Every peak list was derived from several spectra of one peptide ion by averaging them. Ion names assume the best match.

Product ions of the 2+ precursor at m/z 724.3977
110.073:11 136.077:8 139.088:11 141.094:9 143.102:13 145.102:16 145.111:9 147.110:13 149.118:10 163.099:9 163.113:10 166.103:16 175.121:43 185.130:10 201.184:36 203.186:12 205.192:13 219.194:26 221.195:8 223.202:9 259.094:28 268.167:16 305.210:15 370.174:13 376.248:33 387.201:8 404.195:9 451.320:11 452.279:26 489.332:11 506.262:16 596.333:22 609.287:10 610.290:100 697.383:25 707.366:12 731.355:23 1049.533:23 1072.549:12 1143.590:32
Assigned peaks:
| m/z | ion |
|---|---|
| 175.121 | y1 +R |
| 387.201 | y3 +PD |
| 731.355 | y6 +C[+57.0215]LA |
| 1072.549 | y9 +LID |
| 376.248 | b1 +[+304.2054]-A |
| 489.332 | b2 +L |
| 370.174 | y3-NH3 |
| 305.210 | cleaved tag |
Candidates, best first:
* [+304.2054]-ALIDC[+57.0215]LAPDR 99%
Modified residues: an iTRAQ 8-plex tag on the N-terminus and carbamidomethylation on C5
Monoisotopic mass: 1446.7808 Da
Matched intensity: 22%
Protein match: Outer membrane protein A (ompA, P0A910)
Protein positions: 319-328
Taxon: Escherichia coli

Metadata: The sample was sourced from Escherichia coli. Acquired with HCD fragmentation.